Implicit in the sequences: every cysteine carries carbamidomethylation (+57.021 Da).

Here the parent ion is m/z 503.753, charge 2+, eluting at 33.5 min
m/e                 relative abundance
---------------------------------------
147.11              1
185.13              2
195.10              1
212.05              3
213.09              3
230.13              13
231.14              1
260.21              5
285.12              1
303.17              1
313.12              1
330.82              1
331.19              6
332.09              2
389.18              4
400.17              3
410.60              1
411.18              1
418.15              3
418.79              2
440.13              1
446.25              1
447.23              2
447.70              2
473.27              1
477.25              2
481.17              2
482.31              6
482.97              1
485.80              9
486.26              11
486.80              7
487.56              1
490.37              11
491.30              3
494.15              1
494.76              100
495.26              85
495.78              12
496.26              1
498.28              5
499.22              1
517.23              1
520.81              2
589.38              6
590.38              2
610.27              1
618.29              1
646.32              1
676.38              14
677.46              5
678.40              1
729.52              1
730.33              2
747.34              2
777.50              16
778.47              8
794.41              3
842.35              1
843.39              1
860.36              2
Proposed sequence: DNTSVTELK
P(correct): 0.99
Next best: none
Elemental formula: C41H71N11O18; Monoisotopic mass: 1005.4979 Da; Matched intensity: 51%; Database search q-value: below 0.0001; Source protein: Uncharacterized protein (AB1Y20_001583, A0AB34KC29); Protein positions: 85-93; Protein's organism: Prymnesium parvum; Order taken from the database: D1-N2, L8-K9
Annotated peaks: parent-H2O++ at 494.76 | y7+ at 777.50 | y6+ at 676.38 | b2+ at 230.13 | y4+ at 490.37 | y7+ isotope at 778.47 | b3+ at 331.19 | y5+ at 589.38 | y6+ isotope at 677.46 | y2+ at 260.21 | y3+ at 389.18 | y4+ isotope at 491.30 | b2-NH3+ at 213.09 | b4-H2O+ at 400.17 | b2-H2O+ at 212.05 | b4+ at 418.15

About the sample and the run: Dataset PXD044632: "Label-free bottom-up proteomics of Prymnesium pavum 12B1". Sample: Prymnesium parvum. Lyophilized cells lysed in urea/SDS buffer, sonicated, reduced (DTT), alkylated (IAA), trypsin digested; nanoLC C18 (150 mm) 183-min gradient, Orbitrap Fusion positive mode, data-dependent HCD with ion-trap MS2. Experimental condition: strain: 12B1; material: lyophilized cell pellet; extract: tryptic peptides (urea/SDS lysate). The digest was prepared with trypsin. Spectra were acquired by CID fragmentation; the instrument was Orbitrap Fusion. Expect fragment mass errors of up to 0.5 m/z.